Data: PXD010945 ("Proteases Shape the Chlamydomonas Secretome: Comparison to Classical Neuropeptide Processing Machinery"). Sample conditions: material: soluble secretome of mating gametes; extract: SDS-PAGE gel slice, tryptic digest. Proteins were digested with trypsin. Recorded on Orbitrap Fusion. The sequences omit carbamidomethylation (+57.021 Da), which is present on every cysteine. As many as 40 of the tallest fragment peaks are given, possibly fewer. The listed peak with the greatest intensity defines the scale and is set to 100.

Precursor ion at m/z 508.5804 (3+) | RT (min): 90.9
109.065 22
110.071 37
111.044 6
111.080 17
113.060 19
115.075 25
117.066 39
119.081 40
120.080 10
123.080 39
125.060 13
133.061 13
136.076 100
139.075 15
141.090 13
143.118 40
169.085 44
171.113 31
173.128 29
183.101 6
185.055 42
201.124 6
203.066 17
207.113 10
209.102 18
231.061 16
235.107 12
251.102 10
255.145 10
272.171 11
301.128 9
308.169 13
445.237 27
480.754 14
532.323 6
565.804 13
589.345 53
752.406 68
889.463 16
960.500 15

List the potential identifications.
DDYAVAHYGFLPR, probability 0.99

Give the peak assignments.
| m/z | ion |
|---|---|
| 110.071 | Imm-H |
| 120.080 | Imm-F |
| 136.076 | Imm-Y |
| 143.118 | AV-CO internal |
| 171.113 | AV internal |
| 203.066 | a2 |
| 207.113 | YA-CO internal |
| 209.102 | AH internal |
| 231.061 | b2 |
| 235.107 | YA internal |
| 255.145 | y2-NH3 |
| 272.171 | y2 |
| 301.128 | HY internal |
| 308.169 | VAH internal |
| 445.237 | y7++ |
| 480.754 | y8++ |
| 532.323 | y4 |
| 565.804 | y10++ |
| 589.345 | y5 |
| 752.406 | y6 |
| 889.463 | y7 |
| 960.500 | y8 |

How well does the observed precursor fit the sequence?
The theoretical value, m/z 508.5808, yields a relative error of -0.7 ppm.

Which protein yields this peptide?
Uncharacterized protein (CHLRE_12g503450v5, A8IJK6), residues 246 to 258.